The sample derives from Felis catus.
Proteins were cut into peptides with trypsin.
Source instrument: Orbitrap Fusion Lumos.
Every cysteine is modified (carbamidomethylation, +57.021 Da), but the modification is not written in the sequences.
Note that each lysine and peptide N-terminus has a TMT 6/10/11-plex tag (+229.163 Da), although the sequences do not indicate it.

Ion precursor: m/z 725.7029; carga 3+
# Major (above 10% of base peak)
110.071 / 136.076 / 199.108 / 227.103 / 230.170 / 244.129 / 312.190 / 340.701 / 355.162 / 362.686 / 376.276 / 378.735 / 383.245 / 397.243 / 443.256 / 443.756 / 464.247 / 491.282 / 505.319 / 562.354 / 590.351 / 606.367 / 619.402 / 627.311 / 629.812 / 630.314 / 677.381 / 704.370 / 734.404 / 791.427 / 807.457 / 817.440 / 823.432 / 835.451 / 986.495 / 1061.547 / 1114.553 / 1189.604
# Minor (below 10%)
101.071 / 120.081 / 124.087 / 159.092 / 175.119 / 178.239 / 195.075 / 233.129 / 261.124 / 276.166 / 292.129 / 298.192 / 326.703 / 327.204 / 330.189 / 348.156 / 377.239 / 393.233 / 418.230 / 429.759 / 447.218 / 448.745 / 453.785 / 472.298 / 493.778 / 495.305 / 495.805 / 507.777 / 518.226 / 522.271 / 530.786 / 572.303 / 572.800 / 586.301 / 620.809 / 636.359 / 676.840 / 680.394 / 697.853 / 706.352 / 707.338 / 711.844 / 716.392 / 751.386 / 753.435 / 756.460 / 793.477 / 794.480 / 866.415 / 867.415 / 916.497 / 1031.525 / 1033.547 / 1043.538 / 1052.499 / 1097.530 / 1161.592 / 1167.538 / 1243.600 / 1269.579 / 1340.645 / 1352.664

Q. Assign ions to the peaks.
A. 175.12 is y1 +R; 276.17 is y2 +T; 464.25 is y4 +ST; 627.31 is y5 +Y; 362.69 is y6++ +P; 823.43 is y7 +V; 986.50 is y8 +Y; 1114.55 is y9 +Q; 1243.60 is y10 +E; 1340.65 is y11 +P; 377.24 is b1 +F; 491.28 is b2 +N; 590.35 is b3 +V; 677.38 is b4 +S; 734.40 is b5 +G; 835.45 is b6 +T; 1061.55 is b8 +PE; 1189.60 is b9 +Q; 1352.66 is b10 +Y; 447.22 is y4-NH3; 706.35 is y6-H2O; 707.34 is y6-NH3; 1097.53 is y9-NH3; 716.39 is b5-H2O; 817.44 is b6-H2O; 1043.54 is b8-H2O; 562.35 is a3; 807.46 is a6; 1033.55 is a8; 244.13 is internal VSG; 348.16 is internal PYS; 355.16 is internal PEQ; 518.23 is internal PEQY; 101.07 is Imm-Q; 120.08 is Imm-F; 136.08 is Imm-Y; 230.17 is intact tag

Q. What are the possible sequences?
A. FNVSGTPEQYVPYSTTR
How sure: 0.99
Other candidates: none close
Likely co-fragmented peptide: YLLHEEEDYFTEK/3 at m/z 725.37, with 376.28 is y1; 505.32 is y2; 606.37 is y3; 619.40 is b3; 753.44 is y4; 756.46 is b4; 916.50 is y5; 1031.53 is y6